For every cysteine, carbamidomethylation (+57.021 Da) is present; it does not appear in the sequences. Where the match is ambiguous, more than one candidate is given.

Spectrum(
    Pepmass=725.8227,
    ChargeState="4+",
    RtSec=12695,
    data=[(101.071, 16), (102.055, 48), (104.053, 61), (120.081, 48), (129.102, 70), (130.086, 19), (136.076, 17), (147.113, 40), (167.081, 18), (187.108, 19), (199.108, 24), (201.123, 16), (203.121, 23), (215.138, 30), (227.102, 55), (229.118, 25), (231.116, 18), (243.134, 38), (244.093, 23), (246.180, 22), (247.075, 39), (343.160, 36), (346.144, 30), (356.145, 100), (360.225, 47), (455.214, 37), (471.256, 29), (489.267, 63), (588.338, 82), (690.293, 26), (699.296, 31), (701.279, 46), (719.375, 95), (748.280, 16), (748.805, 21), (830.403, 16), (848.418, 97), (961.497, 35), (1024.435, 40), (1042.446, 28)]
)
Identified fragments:
101.07 → imm(Q)
102.06 → a1
104.05 → imm(M)
129.10 → y1-H2O
130.09 → y1-NH3
147.11 → y1
199.11 → int PE-CO
201.12 → int EV-CO
203.12 → int VM-CO
215.14 → int LE-CO
227.10 → int PE
229.12 → int EV
231.12 → int VM
243.13 → int LE
244.09 → int QD
246.18 → y2
247.08 → int MD
343.16 → int VEN
346.14 → int VMD
356.15 → int PEE
360.23 → y3
455.21 → int PEEV
471.26 → y4-H2O
489.27 → y4
588.34 → y5
699.30 → b12-H3PO4^2+
701.28 → int PEEVMD
719.38 → y6
748.28 → b12^2+
830.40 → y7-H2O
848.42 → y7
961.50 → y8
1042.45 → b9-H3PO4
First choice: ESEKQQDS(+79.97)QPEEVMDVLEMVENVK - about even, 50%; ES(+79.97)EKQQDSQPEEVMDVLEMVENVK - about even, 40%
Localization is not certain.
Neutral mass: 2899.262 Da

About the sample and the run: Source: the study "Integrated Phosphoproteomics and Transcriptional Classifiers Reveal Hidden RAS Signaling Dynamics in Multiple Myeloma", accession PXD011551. The sample was prepared from Homo sapiens. Experimental condition: health: multiple myeloma; strain: AMO-1; extract: phosphopeptide enrichment (Fe3+-IMAC). Digested with trypsin. Instrument = Q Exactive Plus; fragmentation = HCD.